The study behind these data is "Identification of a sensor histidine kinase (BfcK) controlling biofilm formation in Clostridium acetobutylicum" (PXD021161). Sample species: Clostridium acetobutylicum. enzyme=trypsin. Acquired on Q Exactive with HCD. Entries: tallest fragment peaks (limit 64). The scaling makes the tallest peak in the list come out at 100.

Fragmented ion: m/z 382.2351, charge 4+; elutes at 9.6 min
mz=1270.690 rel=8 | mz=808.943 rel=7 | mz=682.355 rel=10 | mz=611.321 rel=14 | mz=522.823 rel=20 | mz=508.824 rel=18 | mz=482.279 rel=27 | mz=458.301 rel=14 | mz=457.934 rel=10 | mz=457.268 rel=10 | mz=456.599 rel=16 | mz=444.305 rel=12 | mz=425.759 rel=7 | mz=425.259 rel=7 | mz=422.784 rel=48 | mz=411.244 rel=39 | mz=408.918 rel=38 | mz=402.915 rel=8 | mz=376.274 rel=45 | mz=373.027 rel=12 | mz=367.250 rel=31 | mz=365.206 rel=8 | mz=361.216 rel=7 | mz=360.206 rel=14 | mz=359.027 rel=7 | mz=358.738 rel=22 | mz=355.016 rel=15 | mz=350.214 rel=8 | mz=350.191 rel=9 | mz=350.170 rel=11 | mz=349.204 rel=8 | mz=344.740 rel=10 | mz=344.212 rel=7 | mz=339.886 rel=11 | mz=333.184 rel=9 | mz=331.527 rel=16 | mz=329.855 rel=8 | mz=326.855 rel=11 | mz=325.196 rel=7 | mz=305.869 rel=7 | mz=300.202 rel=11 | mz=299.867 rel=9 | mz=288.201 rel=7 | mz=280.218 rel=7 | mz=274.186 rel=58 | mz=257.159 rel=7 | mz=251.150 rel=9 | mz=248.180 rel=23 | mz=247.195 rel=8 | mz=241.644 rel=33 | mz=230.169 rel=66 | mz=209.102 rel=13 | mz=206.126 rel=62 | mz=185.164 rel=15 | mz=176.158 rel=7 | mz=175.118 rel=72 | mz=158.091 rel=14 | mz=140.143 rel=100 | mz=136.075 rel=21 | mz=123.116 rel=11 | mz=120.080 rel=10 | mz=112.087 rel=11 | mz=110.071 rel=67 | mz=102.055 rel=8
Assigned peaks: 175.118 -> y1, 274.186 -> y2, 411.244 -> y3, 206.126 -> y3 2+, 482.279 -> y4, 241.644 -> y4 2+, 611.321 -> y5, 682.355 -> y6, 422.784 -> b3 2+, 458.301 -> b4 2+, 305.869 -> b4 3+, 522.823 -> b5 2+, 158.091 -> y1-NH3, 257.159 -> y2-NH3, 102.055 -> E immonium, 110.071 -> H immonium, 112.087 -> R-NH3 immonium, 230.169 -> intact tag
Best candidate: (+229.16)-KEK(+229.16)AEAHVR
Chance of being right: 90%
Modifications: a TMT 6/10/11-plex tag on the N-terminus and a TMT 6/10/11-plex tag on K3
Formula: C61[13C]8H118N18[15N]2O18
Cleavages seen: 6 of 8
Source protein: Glyceraldehyde-3-phosphate dehydrogenase (gap, O52631)
Protein positions: 102-110
Organism: Clostridium acetobutylicum
Order taken from the database: K1-K3